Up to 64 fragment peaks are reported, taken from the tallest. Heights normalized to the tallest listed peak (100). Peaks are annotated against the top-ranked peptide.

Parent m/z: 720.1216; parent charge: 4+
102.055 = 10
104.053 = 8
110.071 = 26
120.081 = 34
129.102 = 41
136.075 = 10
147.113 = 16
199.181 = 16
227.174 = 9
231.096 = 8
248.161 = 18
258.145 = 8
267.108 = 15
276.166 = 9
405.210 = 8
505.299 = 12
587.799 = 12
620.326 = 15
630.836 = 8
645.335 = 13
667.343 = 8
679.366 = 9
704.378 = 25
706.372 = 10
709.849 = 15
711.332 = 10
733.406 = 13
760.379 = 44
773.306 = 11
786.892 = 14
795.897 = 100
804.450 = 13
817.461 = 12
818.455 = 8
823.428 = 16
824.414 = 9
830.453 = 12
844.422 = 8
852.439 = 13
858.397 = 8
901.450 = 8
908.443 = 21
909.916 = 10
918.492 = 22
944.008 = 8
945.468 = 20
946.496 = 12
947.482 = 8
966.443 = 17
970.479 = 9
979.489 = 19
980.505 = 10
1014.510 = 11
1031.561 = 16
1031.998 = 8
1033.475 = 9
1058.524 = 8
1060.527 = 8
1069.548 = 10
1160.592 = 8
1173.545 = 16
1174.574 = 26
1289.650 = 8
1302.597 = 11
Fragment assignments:
102.055  imm(E)
120.081  imm(F)
129.102  y1-H2O
147.113  y1
199.181  internal II-CO
227.174  internal II
231.096  internal TE
248.161  y2
258.145  internal KE
276.166  b2
405.210  b3
505.299  y4
587.799  b9++
620.326  y5
645.335  y11++
704.378  b5
709.849  y12++
733.406  y6
760.379  y13++
786.892  y14-H2O++
795.897  y14++
804.450  y7
817.461  b6
852.439  y15++
901.450  y8-NH3
918.492  y8
946.496  b7
980.505  b16++
1031.561  y9
1060.527  b8
1174.574  b9
1289.650  y11
Best hit: FKEWIIENNIATEEELNAIDKETK (prob. 0.99)
Modified residues: none
Calculated monoisotopic mass: 2876.4444 Da
Cleavages seen: 19 of 23
Taxon: Cellulophaga lytica
Residues whose order the peaks leave open: F1-K2, W4-I5, K21-E22

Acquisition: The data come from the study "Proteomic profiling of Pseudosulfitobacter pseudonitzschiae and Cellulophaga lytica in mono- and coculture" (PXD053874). Species in the dataset: Cellulophaga lytica and Pseudosulfitobacter pseudonitzschiae. Recorded for this sample: material: cells from agar colonies; medium: RMAR agar (1.2% agar). Enzyme: trypsin. Recorded with HCD fragmentation (instrument: Orbitrap Exploris 480).